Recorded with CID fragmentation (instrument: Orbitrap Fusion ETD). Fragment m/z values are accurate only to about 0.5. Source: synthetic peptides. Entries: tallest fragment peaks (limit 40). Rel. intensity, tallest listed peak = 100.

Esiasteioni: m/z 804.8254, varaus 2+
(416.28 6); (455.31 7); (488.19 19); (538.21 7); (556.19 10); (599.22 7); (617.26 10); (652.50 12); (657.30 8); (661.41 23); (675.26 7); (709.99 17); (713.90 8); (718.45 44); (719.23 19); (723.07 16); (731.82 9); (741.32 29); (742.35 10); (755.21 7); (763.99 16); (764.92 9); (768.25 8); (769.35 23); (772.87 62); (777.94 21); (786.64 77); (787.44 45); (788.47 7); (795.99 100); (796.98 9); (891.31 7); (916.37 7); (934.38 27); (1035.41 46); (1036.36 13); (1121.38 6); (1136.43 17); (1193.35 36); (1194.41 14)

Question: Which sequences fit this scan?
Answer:
1. ATDQGTTESTEHM[Oxidation]GQ (99%)

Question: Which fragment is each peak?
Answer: {"416.28": "b4", "455.31": "b5-H2O", "488.19": "y4", "556.19": "b6-H2O", "599.22": "y5-H2O", "617.26": "y5", "652.50": "y12-H2O++", "657.30": "b7-H2O", "661.41": "y12++", "675.26": "b7", "709.99": "y13-H2O++", "718.45": "y6", "731.82": "b14++", "769.35": "y14++", "795.99": "precursor-H2O++", "891.31": "b9", "916.37": "y8-H2O", "934.38": "y8", "1035.41": "y9", "1036.36": "y9 isotope", "1121.38": "b11", "1136.43": "y10", "1193.35": "y11", "1194.41": "y11 isotope"}

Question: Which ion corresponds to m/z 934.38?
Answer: The ion y8 gives the peak at m/z 934.38; it corresponds to the last 8 residues (ESTEHMGQ), charge 1+.

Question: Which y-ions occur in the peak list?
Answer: y4, y5, y6, y8, y9, y10, y11, y12 and y14.